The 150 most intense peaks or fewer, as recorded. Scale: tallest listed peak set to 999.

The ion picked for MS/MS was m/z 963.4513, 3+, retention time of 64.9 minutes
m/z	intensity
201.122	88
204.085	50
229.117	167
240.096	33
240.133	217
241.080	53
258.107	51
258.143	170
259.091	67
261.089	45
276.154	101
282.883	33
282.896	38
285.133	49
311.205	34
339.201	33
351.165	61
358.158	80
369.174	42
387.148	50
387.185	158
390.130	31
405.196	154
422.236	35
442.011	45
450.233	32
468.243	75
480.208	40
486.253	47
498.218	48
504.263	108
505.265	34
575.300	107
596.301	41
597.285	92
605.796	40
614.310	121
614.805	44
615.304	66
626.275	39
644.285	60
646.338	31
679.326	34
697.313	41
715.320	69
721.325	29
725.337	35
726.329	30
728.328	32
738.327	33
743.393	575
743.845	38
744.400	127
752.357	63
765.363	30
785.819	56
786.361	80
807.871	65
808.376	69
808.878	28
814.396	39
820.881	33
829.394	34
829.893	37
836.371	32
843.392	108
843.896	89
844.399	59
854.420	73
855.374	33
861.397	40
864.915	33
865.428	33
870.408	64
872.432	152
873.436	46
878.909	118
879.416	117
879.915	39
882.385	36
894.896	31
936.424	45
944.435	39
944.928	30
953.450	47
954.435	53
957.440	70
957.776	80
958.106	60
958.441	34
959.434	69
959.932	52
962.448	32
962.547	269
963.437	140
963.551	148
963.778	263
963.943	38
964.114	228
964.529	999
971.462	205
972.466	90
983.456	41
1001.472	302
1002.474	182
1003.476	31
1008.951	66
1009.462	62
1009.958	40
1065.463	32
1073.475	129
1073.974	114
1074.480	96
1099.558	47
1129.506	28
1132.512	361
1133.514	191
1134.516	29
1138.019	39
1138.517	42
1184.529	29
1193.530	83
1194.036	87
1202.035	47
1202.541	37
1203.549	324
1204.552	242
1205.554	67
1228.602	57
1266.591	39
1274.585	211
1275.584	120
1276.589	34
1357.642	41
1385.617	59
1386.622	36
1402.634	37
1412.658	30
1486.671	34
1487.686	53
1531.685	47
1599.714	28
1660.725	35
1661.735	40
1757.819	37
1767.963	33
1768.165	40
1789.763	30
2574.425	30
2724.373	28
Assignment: VEEKQEEVKEEEQAAMEEPAAVEEK 0.99
PTMs: none
Elemental formula: C120H194N30O50S
Monoisotopic mass: 2887.3281 Da
Error: +1.4 ppm
Explained intensity: 68%
Bonds covered: 20 of 24
Ions assigned:
y2: 276.154
y3: 405.196
y4: 504.263
y5: 575.300
y6: 646.338
y7: 743.393
y8: 872.432
y9: 1001.472
y10: 1132.512
y11: 1203.549
y12: 1274.585
y13: 1402.634
y14: 1531.685
y15: 1660.725
y16: 1789.763
y17²⁺: 959.434
y20²⁺: 1138.019
y21²⁺: 1202.035
y22³⁺: 844.399
b2: 229.117
b3: 358.158
b4: 486.253
b5: 614.310
b8: 971.462
b9: 1099.558
b10: 1228.602
b11: 1357.642
b11²⁺: 679.326
b12: 1486.671
b12²⁺: 743.845
b13²⁺: 807.871
b14²⁺: 843.392
b15²⁺: 878.909
b16²⁺: 944.435
b17²⁺: 1008.951
b18²⁺: 1073.475
y2-H2O: 258.143
y3-H2O: 387.185
y8-H2O: 854.420
y9-H2O: 983.456
y13-NH3: 1385.617
y20-NH3²⁺: 1129.506
y21-NH3²⁺: 1193.530
b4-H2O: 468.243
b5-H2O: 596.301
b5-NH3: 597.285
b6-H2O: 725.337
b6-NH3: 726.329
b7-NH3: 855.374
b8-H2O: 953.450
b8-NH3: 954.435
b10-H2O²⁺: 605.796
b21-NH3²⁺: 1184.529
a2: 201.122
parent-H2O³⁺: 957.440
int(QE-H2O): 240.096
int(PAA): 240.133
int(EE-H2O): 241.080
int(QE): 258.107
int(EE): 259.091
int(ME): 261.089
int(PAAV): 339.201
int(EPAA): 369.174
int(QEE): 387.148
int(MEE): 390.130
y4 13C: 505.265
y7 13C: 744.400
b13²⁺ 13C: 808.376
b13²⁺ 13C2: 808.878
b14²⁺ 13C: 843.896
y8 13C: 873.436
b15²⁺ 13C: 879.416
b15²⁺ 13C2: 879.915
parent-H2O³⁺ 13C: 957.776
parent-H2O³⁺ 13C2: 958.106
parent-H2O³⁺ 13C3: 958.441
y17²⁺ 13C: 959.932
b8 13C: 972.466
y9 13C: 1002.474
y9 13C2: 1003.476
b17²⁺ 13C: 1009.462
b17²⁺ 13C2: 1009.958
b18²⁺ 13C: 1073.974
b18²⁺ 13C2: 1074.480
y10 13C: 1133.514
y10 13C2: 1134.516
y20²⁺ 13C: 1138.517
y21-NH3²⁺ 13C: 1194.036
y21²⁺ 13C: 1202.541
y11 13C: 1204.552
y11 13C2: 1205.554
y12 13C: 1275.584
y12 13C2: 1276.589
y13-NH3 13C: 1386.622
b12 13C: 1487.686
y15 13C: 1661.735

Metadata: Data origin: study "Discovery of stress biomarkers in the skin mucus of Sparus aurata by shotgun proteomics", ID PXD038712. Sample origin: Sparus aurata. Conditions of this sample: material: skin mucus; treatment: hypoxia. The proteins had been digested by trypsin. Run on Q Exactive.